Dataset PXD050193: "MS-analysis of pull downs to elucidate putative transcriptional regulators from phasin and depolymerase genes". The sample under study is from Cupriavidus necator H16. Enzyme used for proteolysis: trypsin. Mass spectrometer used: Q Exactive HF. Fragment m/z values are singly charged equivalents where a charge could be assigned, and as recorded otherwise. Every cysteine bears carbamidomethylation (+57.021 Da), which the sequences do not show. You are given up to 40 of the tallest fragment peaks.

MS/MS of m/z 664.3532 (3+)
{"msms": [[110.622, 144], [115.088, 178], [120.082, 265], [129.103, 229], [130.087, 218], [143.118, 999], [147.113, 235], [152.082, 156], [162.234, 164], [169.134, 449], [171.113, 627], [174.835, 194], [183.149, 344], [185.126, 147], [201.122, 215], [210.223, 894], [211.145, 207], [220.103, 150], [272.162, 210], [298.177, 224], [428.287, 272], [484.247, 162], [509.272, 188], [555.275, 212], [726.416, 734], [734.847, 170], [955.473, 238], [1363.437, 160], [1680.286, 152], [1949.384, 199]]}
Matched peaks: 147.113: y1+, 428.287: y4+, 726.416: y7+, 171.113: b2+, 272.162: b3+, 129.103: y1-H2O+, 130.087: y1-NH3+, 201.122: y2-NH3+, 143.118: a2+, 183.149: internal PL-CO, 211.145: internal PL, 298.177: internal VTP, 509.272: internal PNSPL, 555.275: internal PVTAAD
Best hit: AVTPVTAADPLNDPNSPLAK 90%
Modified residues: none; Chemical formula: C87H143N23O30; Monoisotopic mass: 1990.0371 Da; Share of listed intensity explained: 56%; Cleavages seen: 5 of 19; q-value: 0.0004; Neutral mass: 1990.038 Da; Order taken from the database: A1-V2, P4-D13, P14-S16, P17-A19